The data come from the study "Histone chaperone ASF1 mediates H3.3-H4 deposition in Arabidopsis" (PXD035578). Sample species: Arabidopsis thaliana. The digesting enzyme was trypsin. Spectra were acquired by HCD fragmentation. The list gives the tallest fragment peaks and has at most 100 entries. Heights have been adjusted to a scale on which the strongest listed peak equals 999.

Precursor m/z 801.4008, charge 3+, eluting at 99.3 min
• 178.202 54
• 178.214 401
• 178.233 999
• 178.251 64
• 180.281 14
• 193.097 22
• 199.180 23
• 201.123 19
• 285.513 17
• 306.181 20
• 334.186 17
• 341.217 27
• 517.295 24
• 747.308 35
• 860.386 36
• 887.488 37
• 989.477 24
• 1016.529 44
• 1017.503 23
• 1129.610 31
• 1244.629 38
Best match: QM[+15.9949]RGEELQGLDIEELQQLEK, probability 0.90
Modified residues: oxidation on M2 | Formula: C100H168N28O38S | Theoretical neutral mass: 2401.1795 Da | Mass error: +0.4 ppm | Bonds covered: 7 of 19 | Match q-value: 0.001 | Neutral mass: 2401.181 Da | Residues whose order the peaks leave open: Q1-E6, Q8-L10, E14-Q16, Q17-K20
Fragment annotation: 517.30 y4, 747.31 b6, 860.39 b7, 887.49 y7, 1016.53 y8, 1129.61 y9, 1244.63 y10